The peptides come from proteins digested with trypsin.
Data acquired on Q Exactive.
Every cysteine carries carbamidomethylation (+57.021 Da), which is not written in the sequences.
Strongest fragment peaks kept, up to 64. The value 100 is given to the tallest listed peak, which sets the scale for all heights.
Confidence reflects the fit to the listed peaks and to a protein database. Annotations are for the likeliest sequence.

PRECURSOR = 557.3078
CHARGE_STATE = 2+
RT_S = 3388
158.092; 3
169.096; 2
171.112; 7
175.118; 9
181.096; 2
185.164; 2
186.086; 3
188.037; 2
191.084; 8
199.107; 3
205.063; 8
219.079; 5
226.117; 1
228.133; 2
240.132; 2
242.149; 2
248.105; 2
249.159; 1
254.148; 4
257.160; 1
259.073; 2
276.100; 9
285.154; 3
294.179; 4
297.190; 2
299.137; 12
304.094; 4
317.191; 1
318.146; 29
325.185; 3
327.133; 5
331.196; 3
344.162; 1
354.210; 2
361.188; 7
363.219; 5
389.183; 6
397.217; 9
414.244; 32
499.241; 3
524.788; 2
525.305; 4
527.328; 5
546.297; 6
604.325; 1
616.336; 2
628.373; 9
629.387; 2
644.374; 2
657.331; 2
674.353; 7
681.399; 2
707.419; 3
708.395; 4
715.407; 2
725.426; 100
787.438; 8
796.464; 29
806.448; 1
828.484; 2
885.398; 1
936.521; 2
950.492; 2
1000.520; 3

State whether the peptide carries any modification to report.
Yes (oxidation on M3).

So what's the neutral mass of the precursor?
First m/z − 1.00728, then × 2: 1112.601 Da.

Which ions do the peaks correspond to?
- y1, 175.118
- y3, 317.191
- y4, 414.244
- y5, 527.328
- y6, 628.373
- y7, 725.426
- y7^2, 363.219
- y8, 796.464
- y10, 1000.520
- b2, 171.112
- b3, 318.146
- b4, 389.183
- y1-NH3, 158.092
- y4-NH3, 397.217
- y7-H2O, 707.419
- y7-NH3, 708.395
- y7-H2O^2, 354.210
- y10-CH4SO, 936.521
- b3-CH4SO, 254.148
- b4-CH4SO, 325.185
- a4, 361.188
- precursor-CH4SO^2, 525.305
- int(AP), 169.096
- int(PT-H2O), 181.096
- int(M[Oxidation]A-CO), 191.084
- int(PT), 199.107
- int(GM[Oxidation]), 205.063
- int(M[Oxidation]A), 219.079
- int(PAA), 240.132
- int(GM[Oxidation]A), 276.100

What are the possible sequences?
LGM[Oxidation]APTIPAAR
Conf.: almost certain, 99%
Close rivals: nothing close